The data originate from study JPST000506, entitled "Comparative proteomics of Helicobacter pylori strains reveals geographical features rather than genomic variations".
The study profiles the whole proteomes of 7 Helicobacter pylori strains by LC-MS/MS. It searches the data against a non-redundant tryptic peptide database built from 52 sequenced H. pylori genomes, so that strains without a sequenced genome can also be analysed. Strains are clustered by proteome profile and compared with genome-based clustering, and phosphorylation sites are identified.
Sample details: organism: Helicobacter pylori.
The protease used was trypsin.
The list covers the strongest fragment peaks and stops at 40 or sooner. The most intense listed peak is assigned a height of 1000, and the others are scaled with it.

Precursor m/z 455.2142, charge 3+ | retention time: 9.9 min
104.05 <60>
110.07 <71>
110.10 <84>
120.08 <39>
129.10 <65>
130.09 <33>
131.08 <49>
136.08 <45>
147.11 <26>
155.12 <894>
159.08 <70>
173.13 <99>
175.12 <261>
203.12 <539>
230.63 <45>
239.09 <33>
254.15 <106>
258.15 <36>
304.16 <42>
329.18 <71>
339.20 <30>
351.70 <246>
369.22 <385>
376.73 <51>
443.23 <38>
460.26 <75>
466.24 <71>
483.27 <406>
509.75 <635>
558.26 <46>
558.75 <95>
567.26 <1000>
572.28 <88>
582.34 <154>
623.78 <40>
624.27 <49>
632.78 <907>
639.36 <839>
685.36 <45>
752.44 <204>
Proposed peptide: VMDSNDLERER (high)
Elemental formula: C53H90N18O22S | Calculated mass: 1362.6198 Da | Mass error: +0.7 ppm | Matched intensity: 53% | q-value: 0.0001 | Protein match: Large ribosomal subunit assembly factor BipA (bipA, O25225) | Observed mass: 1362.621 Da
Fragment matches:
104.05 <60> (Imm-M)
110.07 <71> (?)
110.10 <84> (?)
120.08 <39> (?)
129.10 <65> (?)
130.09 <33> (?)
131.08 <49> (?)
136.08 <45> (?)
147.11 <26> (?)
155.12 <894> (?)
159.08 <70> (?)
173.13 <99> (?)
175.12 <261> (y1)
203.12 <539> (a2)
230.63 <45> (y3^2+)
239.09 <33> (?)
254.15 <106> (?)
258.15 <36> (?)
304.16 <42> (y2)
329.18 <71> (?)
339.20 <30> (?)
351.70 <246> (y5^2+)
369.22 <385> (?)
376.73 <51> (?)
443.23 <38> (y3-NH3)
460.26 <75> (y3)
466.24 <71> (y7^2+)
483.27 <406> (?)
509.75 <635> (y8^2+)
558.26 <46> (y9-H2O^2+)
558.75 <95> (y9-NH3^2+)
567.26 <1000> (y9^2+)
572.28 <88> (y4-NH3)
582.34 <154> (?)
623.78 <40> (y10-H2O^2+)
624.27 <49> (y10-NH3^2+)
632.78 <907> (y10^2+)
639.36 <839> (?)
685.36 <45> (y5-NH3)
752.44 <204> (?)
Likely co-fragmented peptide: ASLGVNPPR (2+), giving b2 159.08, b4 329.18, y3 369.22, y4 483.27, y5 582.34, y6 639.36, y7 752.44